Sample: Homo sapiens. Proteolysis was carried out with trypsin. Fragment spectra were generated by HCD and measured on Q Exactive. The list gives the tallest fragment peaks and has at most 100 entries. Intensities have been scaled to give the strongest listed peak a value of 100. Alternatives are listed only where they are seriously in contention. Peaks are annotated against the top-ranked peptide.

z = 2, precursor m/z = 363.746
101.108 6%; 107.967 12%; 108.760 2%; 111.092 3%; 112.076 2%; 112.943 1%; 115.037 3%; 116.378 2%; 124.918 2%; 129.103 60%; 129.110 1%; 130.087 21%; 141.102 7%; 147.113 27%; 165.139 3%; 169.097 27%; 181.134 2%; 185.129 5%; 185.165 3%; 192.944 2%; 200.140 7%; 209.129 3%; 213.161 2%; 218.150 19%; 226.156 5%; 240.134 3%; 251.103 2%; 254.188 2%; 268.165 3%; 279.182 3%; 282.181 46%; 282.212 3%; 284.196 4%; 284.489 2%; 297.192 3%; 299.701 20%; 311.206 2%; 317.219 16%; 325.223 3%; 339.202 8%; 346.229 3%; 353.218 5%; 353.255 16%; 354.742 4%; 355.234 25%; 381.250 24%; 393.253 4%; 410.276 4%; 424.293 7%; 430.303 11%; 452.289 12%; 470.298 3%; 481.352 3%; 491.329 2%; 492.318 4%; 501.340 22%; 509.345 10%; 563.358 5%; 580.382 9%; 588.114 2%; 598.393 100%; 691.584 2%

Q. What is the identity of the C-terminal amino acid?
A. K (lysine).

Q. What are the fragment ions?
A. 101.11: a1; 129.10: y1-H2O; 130.09: y1-NH3; 141.10: internal-PA-CO; 147.11: y1; 169.10: internal-PA; 185.13: internal-AL; 185.17: internal-LV-CO; 200.14: y2-H2O; 209.13: b2-NH3; 213.16: internal-LV; 218.15: y2; 226.16: b2; 279.18: b3-H2O; 282.18: b6-NH3++; 284.20: internal-ALV; 297.19: b3; 299.70: y6++; 317.22: y3; 354.74: p-H2O++; 355.23: p-NH3++; 381.25: internal-PALV; 393.25: b4-NH3; 410.28: b4; 430.30: y4; 452.29: internal-PALVA; 481.35: a5; 492.32: b5-NH3; 501.34: y5; 509.35: b5; 563.36: b6-NH3; 580.38: b6; 598.39: y6

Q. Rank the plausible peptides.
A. KPALVAK
P(correct): 99%

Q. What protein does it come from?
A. Elongation factor 1-delta (EEF1D, P29692), residues 189 to 195 (not unique: other genes encoding it, 1).

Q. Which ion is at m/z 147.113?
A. The peak at m/z 147.113 is y1: the last residue (K), charge 1+.